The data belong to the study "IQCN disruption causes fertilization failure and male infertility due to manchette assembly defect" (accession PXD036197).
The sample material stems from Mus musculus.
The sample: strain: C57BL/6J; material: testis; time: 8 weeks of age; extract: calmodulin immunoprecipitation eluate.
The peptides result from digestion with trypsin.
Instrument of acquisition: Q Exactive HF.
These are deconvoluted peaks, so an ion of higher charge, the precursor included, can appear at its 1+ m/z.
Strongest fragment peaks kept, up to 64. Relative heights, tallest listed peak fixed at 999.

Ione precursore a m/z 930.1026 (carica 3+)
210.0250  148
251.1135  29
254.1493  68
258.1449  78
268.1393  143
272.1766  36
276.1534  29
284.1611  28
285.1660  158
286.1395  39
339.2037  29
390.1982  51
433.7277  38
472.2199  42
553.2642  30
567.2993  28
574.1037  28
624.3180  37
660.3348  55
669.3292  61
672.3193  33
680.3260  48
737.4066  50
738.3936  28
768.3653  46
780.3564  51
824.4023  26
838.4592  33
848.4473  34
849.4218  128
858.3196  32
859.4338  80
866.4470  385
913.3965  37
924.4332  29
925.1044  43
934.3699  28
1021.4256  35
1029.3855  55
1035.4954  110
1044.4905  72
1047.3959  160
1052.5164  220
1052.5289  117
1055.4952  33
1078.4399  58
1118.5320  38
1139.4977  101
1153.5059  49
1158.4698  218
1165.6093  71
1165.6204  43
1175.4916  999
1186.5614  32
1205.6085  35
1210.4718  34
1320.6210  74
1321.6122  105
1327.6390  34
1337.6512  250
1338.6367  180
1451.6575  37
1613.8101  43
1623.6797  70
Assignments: none made
Proposed peptide: none found